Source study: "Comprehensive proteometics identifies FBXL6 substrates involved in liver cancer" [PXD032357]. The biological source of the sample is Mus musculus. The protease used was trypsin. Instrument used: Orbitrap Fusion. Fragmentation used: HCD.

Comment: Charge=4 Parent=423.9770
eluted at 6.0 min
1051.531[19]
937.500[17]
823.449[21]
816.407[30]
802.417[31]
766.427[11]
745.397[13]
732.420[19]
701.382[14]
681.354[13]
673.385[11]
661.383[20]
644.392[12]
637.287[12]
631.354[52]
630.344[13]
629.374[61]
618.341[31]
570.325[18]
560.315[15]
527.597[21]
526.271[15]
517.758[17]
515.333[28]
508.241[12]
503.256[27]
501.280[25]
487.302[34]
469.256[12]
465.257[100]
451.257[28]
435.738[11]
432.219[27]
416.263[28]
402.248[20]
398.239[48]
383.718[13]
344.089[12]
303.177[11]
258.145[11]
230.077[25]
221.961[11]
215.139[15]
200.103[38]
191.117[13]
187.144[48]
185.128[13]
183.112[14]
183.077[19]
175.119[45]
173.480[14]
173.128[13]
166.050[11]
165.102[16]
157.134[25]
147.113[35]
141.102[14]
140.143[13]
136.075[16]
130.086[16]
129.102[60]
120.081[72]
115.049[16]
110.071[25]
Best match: AQVTK[GG]NNGHNLNLR (99%)
PTMs: a diglycine remnant of ubiquitin on K5
Error: -1.6 ppm
Explained intensity: 26%
Cleavages seen: 9 of 13
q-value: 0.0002
Protein's organism: Mus musculus
Residues the ladder does not order: A1-Q2, V3-K5, N12-L13
Explained peaks: 175.12 y1, 402.25 y3, 515.33 y4, 629.37 y5, 766.43 y6, 383.72 y6 2+, 823.45 y7, 937.50 y8, 469.26 y8 2+, 1051.53 y9, 526.27 y9 2+, 200.10 b2, 517.76 y9-NH3 2+, 802.42 y13-H2O 2+, 183.08 b2-NH3, 110.07 imm H